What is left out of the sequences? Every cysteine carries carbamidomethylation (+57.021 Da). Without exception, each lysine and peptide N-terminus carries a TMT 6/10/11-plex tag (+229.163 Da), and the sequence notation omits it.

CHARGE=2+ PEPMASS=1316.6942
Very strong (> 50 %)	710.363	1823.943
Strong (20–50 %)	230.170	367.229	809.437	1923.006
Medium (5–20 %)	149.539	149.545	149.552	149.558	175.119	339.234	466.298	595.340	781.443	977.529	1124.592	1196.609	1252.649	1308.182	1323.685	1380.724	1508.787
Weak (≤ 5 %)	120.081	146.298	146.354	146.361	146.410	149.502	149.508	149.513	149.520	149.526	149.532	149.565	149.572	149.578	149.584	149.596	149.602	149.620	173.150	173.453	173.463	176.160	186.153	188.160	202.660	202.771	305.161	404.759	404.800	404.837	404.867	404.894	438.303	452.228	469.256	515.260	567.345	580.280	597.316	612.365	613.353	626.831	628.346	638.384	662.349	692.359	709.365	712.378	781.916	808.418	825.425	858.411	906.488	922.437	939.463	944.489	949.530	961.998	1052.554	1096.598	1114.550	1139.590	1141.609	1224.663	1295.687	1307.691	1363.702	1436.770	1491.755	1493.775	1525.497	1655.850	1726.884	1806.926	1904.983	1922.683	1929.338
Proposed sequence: HVEDVPAFQALGSLNDLQFFR, probability 0.99
Modifications: only the fixed ones | Molecular formula: C118[13C]4H183N30[15N]O34 | Monoisotopic mass: 2631.3648 Da | Intensity explained: 81% | Bonds covered: 19 of 20 | Species: Homo sapiens | Residues whose order the peaks leave open: none
Annotated peaks: 710.363 b_4, 1823.943 y_16, 809.437 b_5, 367.229 b_1, 230.170 intact tag, 1923.006 b_16, 466.298 b_2, 595.340 b_3, 1196.609 y_10, 781.443 a_5, 1308.182 p-NH3(2+), 339.234 a_1, 1380.724 y_12, 977.529 b_7, 1252.649 b_9, 175.119 y_1, 1323.685 b_10, 1124.592 b_8, 1508.787 y_13, 1655.850 y_14, 438.303 a_2, 1806.926 y_16-NH3, 1307.691 p-H2O(2+), 1491.755 y_13-NH3, 1139.590 y_9, 906.488 b_6, 1726.884 y_15, 469.256 y_3, 1436.770 b_11, 825.425 y_6, 939.463 y_7, 1493.775 b_12, 567.345 a_3, 1052.554 y_8, 662.349 b_10(2+), 1295.687 a_10, 949.530 a_7, 120.081 Imm-F, 452.228 y_3-NH3, 1096.598 a_8, 628.346 internal PAFQAL, 597.316 y_4, 692.359 b_4-H2O, 515.260 internal PAFQA, 1904.983 b_16-H2O, 781.916 b_13-H2O(2+), 961.998 b_16(2+), 305.161 y_2-NH3, 580.280 y_4-NH3, 922.437 y_7-NH3, 1224.663 a_9, 1363.702 y_12-NH3

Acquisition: Origin (species): Homo sapiens. Conditions of this sample: material: sperm from semen; clinical group: normal. Digestion of the proteins employed trypsin. Instrument and fragmentation method: Orbitrap Fusion, HCD.